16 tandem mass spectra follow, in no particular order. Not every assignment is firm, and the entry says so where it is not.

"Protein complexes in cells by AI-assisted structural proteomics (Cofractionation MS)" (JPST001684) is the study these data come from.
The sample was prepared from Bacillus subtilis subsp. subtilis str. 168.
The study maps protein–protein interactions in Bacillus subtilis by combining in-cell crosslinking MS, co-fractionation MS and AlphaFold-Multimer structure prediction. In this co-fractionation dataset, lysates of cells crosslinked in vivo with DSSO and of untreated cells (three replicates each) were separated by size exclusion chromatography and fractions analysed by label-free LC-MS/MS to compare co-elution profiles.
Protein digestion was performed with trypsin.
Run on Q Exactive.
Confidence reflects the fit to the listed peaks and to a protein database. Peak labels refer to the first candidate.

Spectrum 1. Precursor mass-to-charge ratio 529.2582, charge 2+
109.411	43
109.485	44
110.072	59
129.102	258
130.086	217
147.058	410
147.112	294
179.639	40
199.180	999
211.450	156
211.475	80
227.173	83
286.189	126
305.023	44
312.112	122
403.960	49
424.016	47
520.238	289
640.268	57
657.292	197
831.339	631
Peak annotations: Imm-H (110.072) | y1-H2O (129.102) | y1-NH3 (130.086) | y1 (147.112) | a2 (199.180) | b2 (227.173) | C[+71.0371]H internal (312.112) | y5 (520.238) | y6-NH3 (640.268) | y6 (657.292) | y7 (831.339)
Top candidate: LIC[+71.0371]HGNSDK
Conf.: 90%
Next best: none
Protein match: Ribosomal silencing factor RsfS (rsfS, P54457); Organism: Bacillus subtilis

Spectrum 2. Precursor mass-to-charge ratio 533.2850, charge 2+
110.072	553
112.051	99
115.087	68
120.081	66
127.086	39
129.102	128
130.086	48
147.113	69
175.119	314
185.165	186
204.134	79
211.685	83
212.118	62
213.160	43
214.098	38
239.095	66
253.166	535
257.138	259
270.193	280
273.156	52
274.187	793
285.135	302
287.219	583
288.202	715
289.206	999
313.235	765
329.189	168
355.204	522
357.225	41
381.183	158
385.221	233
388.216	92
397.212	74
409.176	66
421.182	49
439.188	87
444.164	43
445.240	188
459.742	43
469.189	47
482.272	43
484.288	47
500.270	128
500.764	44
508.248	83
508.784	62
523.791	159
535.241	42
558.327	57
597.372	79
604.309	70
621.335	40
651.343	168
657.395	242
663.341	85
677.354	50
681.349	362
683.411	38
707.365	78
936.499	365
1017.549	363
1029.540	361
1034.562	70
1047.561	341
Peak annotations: y1-H2O (129.102) | y1-NH3 (130.086) | y1 (147.113) | y2 (204.134) | b2-NH3 (253.166) | b2 (270.193) | y3-H2O (273.156) | a3 (381.183) | y4 (388.216) | b3 (409.176) | y5 (445.240) | b4 (508.248) | y6 (558.327) | b5-NH3 (604.309) | b5 (621.335) | y7 (657.395)
Top candidate: IRDVIGPSGK, carrying an aluminium ion in place of three protons (+23.958 Da) at an undetermined site
Conf.: 90%
Next best: none
Protein match: Polyribonucleotide nucleotidyltransferase (pnp, P50849); Organism: Bacillus subtilis

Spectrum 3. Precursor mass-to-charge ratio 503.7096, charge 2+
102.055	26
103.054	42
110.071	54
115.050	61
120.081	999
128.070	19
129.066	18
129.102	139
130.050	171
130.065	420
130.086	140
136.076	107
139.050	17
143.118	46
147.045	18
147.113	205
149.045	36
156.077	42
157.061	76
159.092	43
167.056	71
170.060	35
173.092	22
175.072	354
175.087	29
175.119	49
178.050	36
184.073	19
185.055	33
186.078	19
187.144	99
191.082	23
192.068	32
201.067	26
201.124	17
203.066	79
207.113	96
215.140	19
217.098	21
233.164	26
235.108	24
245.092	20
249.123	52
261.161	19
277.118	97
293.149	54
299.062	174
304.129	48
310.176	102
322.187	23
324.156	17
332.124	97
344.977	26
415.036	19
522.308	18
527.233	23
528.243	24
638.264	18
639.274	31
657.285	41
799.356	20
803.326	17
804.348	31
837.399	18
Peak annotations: Imm-E (102.055) | Imm-F (120.081) | y1-H2O (129.102) | y1-NH3 (130.086) | Imm-Y (136.076) | y1 (147.113) | Imm-W (159.092) | a2 (175.072) | b2-H2O (185.055) | b2 (203.066) | SF-CO internal (207.113) | SF-H2O internal (217.098) | SF internal (235.108) | FE-CO internal (249.123) | FE internal (277.118) | y2-NH3 (293.149) | y2 (310.176) | b3-H2O (332.124) | y3 (528.243) | y4-H2O (639.274) | y4 (657.285) | y5 (804.348)
Top candidate: DSFEW(+31.99)YK
Conf.: 90%
Next best: none
Share of listed intensity explained: 58%; Backbone bonds with an ion: 5 of 6; Protein match: Aryl-phospho-beta-D-glucosidase BglA (bglA, P42973); Organism: Bacillus subtilis

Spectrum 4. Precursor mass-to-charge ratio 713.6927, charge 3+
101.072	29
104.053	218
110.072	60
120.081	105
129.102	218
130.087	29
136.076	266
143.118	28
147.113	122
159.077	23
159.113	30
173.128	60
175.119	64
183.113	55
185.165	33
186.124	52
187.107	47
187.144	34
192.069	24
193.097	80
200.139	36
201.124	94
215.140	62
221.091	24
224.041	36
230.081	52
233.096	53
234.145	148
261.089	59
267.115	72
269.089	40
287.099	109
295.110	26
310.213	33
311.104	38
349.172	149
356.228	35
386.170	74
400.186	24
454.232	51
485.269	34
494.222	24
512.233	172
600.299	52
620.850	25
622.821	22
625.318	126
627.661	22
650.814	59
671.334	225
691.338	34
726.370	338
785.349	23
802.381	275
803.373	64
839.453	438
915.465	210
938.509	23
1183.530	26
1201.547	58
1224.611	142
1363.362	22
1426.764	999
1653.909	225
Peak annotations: Imm-Q (101.072) | Imm-M (104.053) | b2-H2O^2 (120.081) | y1-H2O (129.102) | y1-NH3 (130.087) | Imm-Y (136.076) | y1 (147.113) | LT-CO internal (187.144) | LT internal (215.140) | y2 (234.145) | N(+0.98)GN internal (287.099) | y3 (349.172) | b3 (356.228) | N(+0.98)GNV internal (386.170) | LN(+0.98)GN internal (400.186) | b4 (485.269) | y4-H2O (494.222) | y4 (512.233) | b5 (600.299) | y5 (625.318) | b12^2 (650.814) | b6 (671.334) | y6 (726.370) | b7-NH3 (785.349) | b7 (802.381) | y7 (839.453) | b8 (915.465) | y8 (938.509) | b11-H2O (1183.530) | b11 (1201.547) | y11 (1224.611)
Top candidate: KQVEDAMLN(+0.98)GNVLTLYDSK
Conf.: 85%
Next best: KQVEDAMLNGN(+0.98)VLTLYDSK [10%]
Share of listed intensity explained: 60%; Backbone bonds with an ion: 14 of 18; Protein match: SPbeta prophage-derived uncharacterized protein YopR (yopR, O34558); Organism: Bacillus subtilis

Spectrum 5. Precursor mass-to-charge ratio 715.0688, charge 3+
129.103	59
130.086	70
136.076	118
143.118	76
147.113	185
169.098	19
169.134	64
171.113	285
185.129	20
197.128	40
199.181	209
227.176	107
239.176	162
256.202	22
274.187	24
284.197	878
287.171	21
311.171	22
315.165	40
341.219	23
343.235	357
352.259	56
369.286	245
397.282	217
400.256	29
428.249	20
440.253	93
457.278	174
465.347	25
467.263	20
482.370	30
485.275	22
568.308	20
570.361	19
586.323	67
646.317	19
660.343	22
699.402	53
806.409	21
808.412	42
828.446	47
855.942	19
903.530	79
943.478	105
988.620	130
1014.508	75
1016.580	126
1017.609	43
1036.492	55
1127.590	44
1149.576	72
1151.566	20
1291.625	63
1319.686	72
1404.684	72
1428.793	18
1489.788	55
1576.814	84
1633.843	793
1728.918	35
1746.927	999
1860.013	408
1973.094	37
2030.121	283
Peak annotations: -
Top candidate: unassigned

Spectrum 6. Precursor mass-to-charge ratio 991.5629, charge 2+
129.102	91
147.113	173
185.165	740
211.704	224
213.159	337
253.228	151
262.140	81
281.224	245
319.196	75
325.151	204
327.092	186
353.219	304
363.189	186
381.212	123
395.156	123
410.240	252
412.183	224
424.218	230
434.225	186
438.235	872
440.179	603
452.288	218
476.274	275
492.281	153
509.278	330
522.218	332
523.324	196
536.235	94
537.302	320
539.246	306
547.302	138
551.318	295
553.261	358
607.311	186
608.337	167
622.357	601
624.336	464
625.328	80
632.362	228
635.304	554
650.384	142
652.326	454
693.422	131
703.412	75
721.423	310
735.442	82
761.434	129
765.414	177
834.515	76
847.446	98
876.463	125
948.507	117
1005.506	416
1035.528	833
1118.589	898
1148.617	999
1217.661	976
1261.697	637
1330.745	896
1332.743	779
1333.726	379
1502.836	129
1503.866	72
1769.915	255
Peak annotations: y1-H2O (129.102) | y1 (147.113) | a2 (185.165) | b2 (213.159) | y2 (262.140) | N(-17.03)GLG internal (325.151) | y3 (363.189) | LN(-17.03)GL internal (381.212) | y4 (476.274) | b6 (537.302) | y12-H2O^2 (622.357) | y6 (632.362) | b7 (650.384) | b8-H2O (703.412) | b8 (721.423) | b9 (834.515) | y8 (847.446) | y9 (948.507) | y10 (1035.528) | y11 (1148.617) | y12 (1261.697) | y13 (1332.743) | b14-NH3 (1333.726) | y15 (1502.836)
Top candidate: VLN(-17.03)GLGIAIISTSQGVLTDK
Conf.: 70%
Next best: none of these [30%]

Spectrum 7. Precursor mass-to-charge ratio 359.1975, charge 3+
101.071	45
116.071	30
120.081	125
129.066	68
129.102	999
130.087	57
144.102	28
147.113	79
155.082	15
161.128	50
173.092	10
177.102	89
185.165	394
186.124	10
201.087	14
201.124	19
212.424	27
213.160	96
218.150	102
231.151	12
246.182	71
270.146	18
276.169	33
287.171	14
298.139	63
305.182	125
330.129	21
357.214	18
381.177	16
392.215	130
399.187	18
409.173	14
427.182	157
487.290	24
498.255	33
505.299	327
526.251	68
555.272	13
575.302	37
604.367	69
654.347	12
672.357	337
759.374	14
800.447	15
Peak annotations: a2 (101.071) | Imm-F (120.081) | b2 (129.066) | y1-H2O (129.102) | y1-NH3 (130.087) | y1 (147.113) | y2 (246.182) | PGE(+14.02) internal (298.139) | GE(+14.02)E internal (330.129) | y3-H2O (357.214) | y7-NH3^2 (392.215) | PGE(+14.02)E internal (427.182) | PGE(+14.02)EV internal (526.251) | y5 (575.302) | y6-H2O (654.347) | y6 (672.357) | y7 (800.447)
Top candidate: AGFKPGE(+14.02)EVK
Conf.: 80%
Next best: AGFKPGEE(+14.02)VK [10%]
Protein match: Enolase (eno, P37869); Organism: Bacillus subtilis

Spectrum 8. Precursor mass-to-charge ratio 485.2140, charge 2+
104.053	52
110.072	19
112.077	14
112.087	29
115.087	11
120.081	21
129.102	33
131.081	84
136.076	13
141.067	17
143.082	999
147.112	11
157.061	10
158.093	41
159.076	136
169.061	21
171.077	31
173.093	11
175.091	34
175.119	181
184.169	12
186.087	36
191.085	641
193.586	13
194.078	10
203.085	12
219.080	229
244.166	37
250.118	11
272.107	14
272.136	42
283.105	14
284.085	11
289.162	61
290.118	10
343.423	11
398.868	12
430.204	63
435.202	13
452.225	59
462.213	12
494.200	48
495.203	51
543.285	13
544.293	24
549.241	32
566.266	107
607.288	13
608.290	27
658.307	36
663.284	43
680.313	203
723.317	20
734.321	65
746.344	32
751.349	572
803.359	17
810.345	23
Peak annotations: Imm-M (104.053) | Imm-R-NH3 (112.087) | Imm-Y (136.076) | y1-NH3 (158.093) | MA-CO internal (175.091) | y1 (175.119) | AN internal (186.087) | a2 (191.085) | MA internal (203.085) | b2 (219.080) | b3-H2O (272.107) | y2-NH3 (272.136) | y2 (289.162) | b3 (290.118) | y3-NH3 (435.202) | y3 (452.225) | y4-NH3 (549.241) | y4 (566.266) | y5-NH3 (663.284) | y5 (680.313) | y6-NH3 (734.321) | y6 (751.349)
Top candidate: SMANNYNR
Conf.: 99%
Next best: none
Share of listed intensity explained: 56%; Backbone bonds with an ion: 6 of 7; Protein match: Diaminopimelate decarboxylase (lysA, P23630); Organism: Bacillus subtilis

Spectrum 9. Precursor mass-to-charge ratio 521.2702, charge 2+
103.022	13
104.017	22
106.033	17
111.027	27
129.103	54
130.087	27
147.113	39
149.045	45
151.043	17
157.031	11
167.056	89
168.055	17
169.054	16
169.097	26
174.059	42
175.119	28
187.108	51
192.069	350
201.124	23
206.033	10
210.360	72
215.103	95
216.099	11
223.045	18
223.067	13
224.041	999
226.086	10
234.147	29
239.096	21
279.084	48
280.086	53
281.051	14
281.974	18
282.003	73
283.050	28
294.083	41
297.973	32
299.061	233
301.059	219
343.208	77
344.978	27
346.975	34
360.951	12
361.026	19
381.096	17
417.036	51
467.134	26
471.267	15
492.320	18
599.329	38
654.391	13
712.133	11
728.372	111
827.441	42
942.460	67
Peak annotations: -
Top candidate: not identified

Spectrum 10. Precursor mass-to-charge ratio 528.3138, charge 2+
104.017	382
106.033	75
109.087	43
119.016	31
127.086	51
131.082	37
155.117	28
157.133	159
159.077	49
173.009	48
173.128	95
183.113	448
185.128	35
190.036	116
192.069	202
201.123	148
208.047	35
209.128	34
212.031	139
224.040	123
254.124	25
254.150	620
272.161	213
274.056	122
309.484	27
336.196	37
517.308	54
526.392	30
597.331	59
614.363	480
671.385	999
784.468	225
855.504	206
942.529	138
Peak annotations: SA-CO internal (131.082) | AL-CO internal (157.133) | SA internal (159.077) | a2 (173.128) | b2-H2O (183.113) | AL internal (185.128) | b2 (201.123) | b3-H2O (254.150) | b3 (272.161) | y7^2 (336.196) | y5 (517.308) | y6-NH3 (597.331) | y6 (614.363) | y7 (671.385) | y8 (784.468) | y9 (855.504) | y10 (942.529)
Top candidate: LSALGPGGLTR(+14.02)
Conf.: 85%
Next best: none of these [15%]
Share of listed intensity explained: 73%; Backbone bonds with an ion: 6 of 10; Protein match: DNA-directed RNA polymerase subunit beta (rpoB, P37870); Organism: Bacillus subtilis

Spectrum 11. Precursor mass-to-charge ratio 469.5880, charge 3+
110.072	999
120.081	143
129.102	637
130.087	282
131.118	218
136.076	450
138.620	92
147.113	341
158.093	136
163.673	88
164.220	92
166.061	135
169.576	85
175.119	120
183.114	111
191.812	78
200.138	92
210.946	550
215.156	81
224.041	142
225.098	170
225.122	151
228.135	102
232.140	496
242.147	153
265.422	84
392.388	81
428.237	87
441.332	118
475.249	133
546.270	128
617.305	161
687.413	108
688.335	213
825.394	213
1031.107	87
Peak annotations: Imm-H (110.072) | y1-NH3 (158.093) | y1 (175.119) | b2-NH3 (225.122) | y2 (232.140) | b2 (242.147) | y5 (546.270) | y6 (617.305) | y7 (688.335) | y8 (825.394)
Top candidate: IQQVIHAAAQN(+0.98)GR
Conf.: 98%
Next best: none
Share of listed intensity explained: 38%; Backbone bonds with an ion: 7 of 12; Protein match: Ribonuclease J2 (rnjB, O31760); Organism: Bacillus subtilis

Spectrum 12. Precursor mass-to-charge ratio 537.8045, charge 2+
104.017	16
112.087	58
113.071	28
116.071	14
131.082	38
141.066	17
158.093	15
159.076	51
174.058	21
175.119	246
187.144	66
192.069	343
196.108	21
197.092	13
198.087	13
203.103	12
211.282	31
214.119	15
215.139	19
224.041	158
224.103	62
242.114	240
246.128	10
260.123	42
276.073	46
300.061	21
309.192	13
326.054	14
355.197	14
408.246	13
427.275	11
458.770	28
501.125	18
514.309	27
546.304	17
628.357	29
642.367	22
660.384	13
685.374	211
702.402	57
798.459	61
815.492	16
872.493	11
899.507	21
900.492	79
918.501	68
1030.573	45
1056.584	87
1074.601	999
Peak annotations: Imm-R-NH3 (112.087) | a2 (131.082) | b2-H2O (141.066) | y1-NH3 (158.093) | b2 (159.076) | y1 (175.119) | b3-H2O (242.114) | b3 (260.123) | b4-H2O (355.197) | y7^2 (408.246) | y3-NH3 (427.275) | y8^2 (458.770) | y4-NH3 (514.309) | y5-NH3 (628.357) | y6-NH3 (685.374) | y6 (702.402) | y7-NH3 (798.459) | y7 (815.492) | a9 (872.493) | y8-NH3 (899.507) | b9 (900.492) | prec (1074.601)
Top candidate: GTTLGNSLRR
Conf.: 85%
Next best: none of these [15%]
Share of listed intensity explained: 65%; Backbone bonds with an ion: 4 of 9; Protein match: DNA-directed RNA polymerase subunit alpha (rpoA, P20429); Organism: Bacillus subtilis

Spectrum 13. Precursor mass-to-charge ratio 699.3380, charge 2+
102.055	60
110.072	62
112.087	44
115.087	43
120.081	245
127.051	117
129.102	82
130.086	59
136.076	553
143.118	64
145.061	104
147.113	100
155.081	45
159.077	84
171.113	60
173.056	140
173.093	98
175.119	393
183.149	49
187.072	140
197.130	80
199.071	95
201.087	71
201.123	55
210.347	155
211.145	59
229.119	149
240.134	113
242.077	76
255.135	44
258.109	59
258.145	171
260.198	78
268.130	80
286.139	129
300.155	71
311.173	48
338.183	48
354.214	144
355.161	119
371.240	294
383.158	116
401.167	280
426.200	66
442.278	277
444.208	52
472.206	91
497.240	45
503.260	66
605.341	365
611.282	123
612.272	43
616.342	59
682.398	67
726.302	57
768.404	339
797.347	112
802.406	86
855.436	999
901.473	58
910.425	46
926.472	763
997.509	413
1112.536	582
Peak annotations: Imm-R-NH3 (112.087) | Imm-F (120.081) | Imm-Y (136.076) | a2 (159.077) | y1 (175.119) | b2 (187.072) | y5 (503.260) | y6 (616.342) | y8 (802.406) | y9 (901.473)
Top candidate: ADFYVADIGE(+14.02)GAR
Conf.: 65%
Next best: none of these [35%]

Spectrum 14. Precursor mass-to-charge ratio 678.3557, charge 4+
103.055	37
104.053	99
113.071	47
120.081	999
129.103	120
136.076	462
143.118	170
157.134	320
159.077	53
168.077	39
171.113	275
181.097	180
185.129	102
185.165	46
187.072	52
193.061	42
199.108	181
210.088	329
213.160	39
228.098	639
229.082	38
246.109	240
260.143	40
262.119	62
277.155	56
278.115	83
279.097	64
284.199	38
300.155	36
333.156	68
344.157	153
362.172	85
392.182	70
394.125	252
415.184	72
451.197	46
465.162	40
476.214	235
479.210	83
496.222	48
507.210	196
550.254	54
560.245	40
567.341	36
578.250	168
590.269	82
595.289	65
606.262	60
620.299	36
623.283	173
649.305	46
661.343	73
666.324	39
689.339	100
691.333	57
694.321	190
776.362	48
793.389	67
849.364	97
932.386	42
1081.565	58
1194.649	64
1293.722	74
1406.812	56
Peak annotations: Imm-M (104.053) | Imm-F (120.081) | y5 (567.341) | b5 (590.269) | a6 (661.343) | b6 (689.339) | y9 (1081.565) | y10 (1194.649) | y11 (1293.722) | y12 (1406.812)
Top candidate: NRDGFVMGEGAGIIVLEE(+14.02)LEHALAR
Conf.: 15%
Next best: NRDGFVMGEGAGIIVLE(+14.02)ELEHALAR [15%]; NRDGFVMGEGAGIIVLEELE(+14.02)HALAR [15%]; none of these [55%]

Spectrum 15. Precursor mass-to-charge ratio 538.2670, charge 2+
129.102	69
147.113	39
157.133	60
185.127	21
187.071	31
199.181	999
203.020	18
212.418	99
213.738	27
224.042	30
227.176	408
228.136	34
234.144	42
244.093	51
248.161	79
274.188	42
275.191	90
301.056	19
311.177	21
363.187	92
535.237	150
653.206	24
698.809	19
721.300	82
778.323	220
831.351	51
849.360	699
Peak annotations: -
Top candidate: not identified

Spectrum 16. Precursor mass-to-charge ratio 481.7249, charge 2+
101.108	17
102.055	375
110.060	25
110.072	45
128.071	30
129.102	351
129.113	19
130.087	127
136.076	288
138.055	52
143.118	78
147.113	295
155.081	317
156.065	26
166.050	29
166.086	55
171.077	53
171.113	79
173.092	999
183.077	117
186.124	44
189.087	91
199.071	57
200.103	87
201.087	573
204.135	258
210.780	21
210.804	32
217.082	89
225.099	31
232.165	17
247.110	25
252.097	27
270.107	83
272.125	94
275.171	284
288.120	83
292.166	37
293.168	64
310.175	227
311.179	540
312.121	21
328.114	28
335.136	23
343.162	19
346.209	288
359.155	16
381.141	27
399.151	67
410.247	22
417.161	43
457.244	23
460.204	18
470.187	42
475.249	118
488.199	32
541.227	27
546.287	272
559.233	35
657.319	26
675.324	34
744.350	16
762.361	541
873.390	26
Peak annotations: Imm-K (101.108) | Imm-E (102.055) | y1-H2O (129.102) | y1-NH3 (130.087) | y1 (147.113) | a2 (173.092) | b2-H2O (183.077) | y2-H2O (186.124) | Q(+0.98)S-CO internal (189.087) | Q(+0.98)S-H2O internal (199.071) | AAG internal (200.103) | b2 (201.087) | y2 (204.135) | Q(+0.98)S internal (217.082) | b3-H2O (270.107) | AEA internal (272.125) | y3 (275.171) | b3 (288.120) | AEAA internal (343.162) | y4 (346.209) | b4-H2O (399.151) | b4 (417.161) | y5-H2O (457.244) | a5 (460.204) | b5-H2O (470.187) | y5 (475.249) | b5 (488.199) | y6 (546.287) | y7-H2O (657.319) | y7 (675.324) | y8-H2O (744.350) | y8 (762.361) | y9-H2O (873.390)
Top candidate: AQ(+0.98)SEAEAAGK
Conf.: 98%
Next best: none
Share of listed intensity explained: 71%; Backbone bonds with an ion: 8 of 9; Protein match: Isocitrate dehydrogenase [NADP] (icd, P39126); Organism: Bacillus subtilis